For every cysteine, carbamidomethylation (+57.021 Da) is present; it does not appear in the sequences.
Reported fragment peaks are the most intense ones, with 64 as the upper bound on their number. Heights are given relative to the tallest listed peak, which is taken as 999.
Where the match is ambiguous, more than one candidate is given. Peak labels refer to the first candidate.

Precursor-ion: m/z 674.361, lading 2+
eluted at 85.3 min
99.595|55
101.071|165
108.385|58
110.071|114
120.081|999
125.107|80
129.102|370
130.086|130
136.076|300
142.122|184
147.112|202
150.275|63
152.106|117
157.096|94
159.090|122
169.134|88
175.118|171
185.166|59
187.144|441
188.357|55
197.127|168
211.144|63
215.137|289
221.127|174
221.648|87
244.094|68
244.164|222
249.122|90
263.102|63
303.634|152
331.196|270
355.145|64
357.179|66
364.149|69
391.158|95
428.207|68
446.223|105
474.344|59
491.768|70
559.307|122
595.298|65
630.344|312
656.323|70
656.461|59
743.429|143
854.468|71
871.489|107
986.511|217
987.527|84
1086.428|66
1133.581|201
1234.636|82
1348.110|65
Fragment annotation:
120.08	imm. F
187.14	a2
129.10	y1-H2O
630.34	y6
215.14	b2
331.20	y3
244.16	y2
986.51	y9
147.11	y1
1133.58	y10
221.13	TF-CO internal
197.13	b2-H2O
101.07	imm. Q
743.43	y7
130.09	y1-NH3
559.31	y5
871.49	y8
446.22	y4
391.16	FDQ internal
249.12	TF internal
1234.64	y11
854.47	y8-NH3
364.15	TFD internal
244.09	DQ internal
357.18	DQL internal
263.10	FD internal
Peptide matches:
1) LTFDQLALDSPK	99%
Elemental formula: C61H98N14O20
Intensity explained: 67%
Bond coverage: 11 of 11
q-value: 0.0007
Protein's organism: Homo sapiens
Measured neutral mass: 1346.707 Da
Cleavage: one end was not made by the enzyme
Order not fixed by the main ion series: none

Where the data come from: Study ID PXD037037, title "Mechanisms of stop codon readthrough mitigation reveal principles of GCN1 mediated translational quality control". The study covers Caenorhabditis elegans and Homo sapiens. Proteins were digested with trypsin. Mass spectrometer Q Exactive HF, fragmentation HCD.